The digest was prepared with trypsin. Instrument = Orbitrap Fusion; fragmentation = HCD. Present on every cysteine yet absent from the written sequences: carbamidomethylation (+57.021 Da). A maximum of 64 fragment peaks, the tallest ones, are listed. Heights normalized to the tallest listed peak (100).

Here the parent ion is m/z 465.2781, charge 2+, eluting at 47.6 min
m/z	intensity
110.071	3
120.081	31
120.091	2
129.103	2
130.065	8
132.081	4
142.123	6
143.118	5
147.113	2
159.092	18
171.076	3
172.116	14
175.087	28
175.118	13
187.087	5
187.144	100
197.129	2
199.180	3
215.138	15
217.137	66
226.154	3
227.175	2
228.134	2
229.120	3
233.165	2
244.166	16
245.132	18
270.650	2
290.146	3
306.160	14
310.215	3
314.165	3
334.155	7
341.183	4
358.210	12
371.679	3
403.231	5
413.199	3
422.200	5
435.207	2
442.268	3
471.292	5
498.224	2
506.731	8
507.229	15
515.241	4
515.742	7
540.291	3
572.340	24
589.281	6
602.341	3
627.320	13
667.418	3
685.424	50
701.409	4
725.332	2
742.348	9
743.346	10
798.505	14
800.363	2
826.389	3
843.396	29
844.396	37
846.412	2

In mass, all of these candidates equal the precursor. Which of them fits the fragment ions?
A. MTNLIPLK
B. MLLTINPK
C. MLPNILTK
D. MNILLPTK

Select B (MLLTINPK). Counting the matched b and y ions gives 2 for A, 8 for B, 4 for C and 2 for D.

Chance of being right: 0.99
Interpreted peaks: 217.137 (a2); 685.424 (y6); 572.340 (b5); 245.132 (b2); 244.166 (y2); 798.505 (y7); 358.210 (b3); 471.292 (y4); 341.183 (y3-NH3); 667.418 (y6-H2O); 226.154 (y2-H2O); 442.268 (internal LTIN); 129.103 (y1-H2O); 147.113 (y1)